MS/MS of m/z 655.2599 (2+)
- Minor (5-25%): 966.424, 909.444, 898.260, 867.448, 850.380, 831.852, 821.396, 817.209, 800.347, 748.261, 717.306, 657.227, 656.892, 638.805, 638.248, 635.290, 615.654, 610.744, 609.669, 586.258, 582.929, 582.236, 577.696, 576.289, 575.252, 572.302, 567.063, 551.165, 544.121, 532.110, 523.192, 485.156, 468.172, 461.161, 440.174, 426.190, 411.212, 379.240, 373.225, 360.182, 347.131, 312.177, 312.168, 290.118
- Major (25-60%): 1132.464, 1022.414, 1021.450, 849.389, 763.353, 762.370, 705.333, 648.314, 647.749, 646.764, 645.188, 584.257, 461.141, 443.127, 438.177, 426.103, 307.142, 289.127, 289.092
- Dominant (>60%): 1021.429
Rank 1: C[+57.0215]QGDSGGPLMC[+57.0215]K
Certainty: 99%
Other contenders: none in contention
Modifications: carbamidomethylation on C1 and carbamidomethylation on C11; Molecular formula: C50H84N16O19S3; Monoisotopic mass: 1308.5261 Da; Error: -15.9 ppm; Share of listed intensity explained: 31%; Precursor neutral mass: 1308.505 Da; Peptide ends: one end was not made by the enzyme; Residues the ladder does not order: G3-D4, P8-L9, C11-K12
Peak identities: [(289.092, "b2"), (290.118, "y2-NH3"), (307.142, "y2"), (438.177, "y3"), (443.127, "b4-H2O"), (461.141, "b4"), (575.252, "y11++"), (645.188, "b7-NH3"), (646.764, "parent-NH3++"), (648.314, "y5"), (705.333, "y6"), (762.370, "y7"), (849.389, "y8"), (1021.450, "y10"), (1132.464, "y11-NH3")]

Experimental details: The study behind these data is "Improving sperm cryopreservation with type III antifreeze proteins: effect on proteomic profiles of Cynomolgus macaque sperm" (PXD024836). The sample: organism: Macaca fascicularis; material: sperm. Enzyme used for proteolysis: trypsin. Source instrument: timsTOF Pro.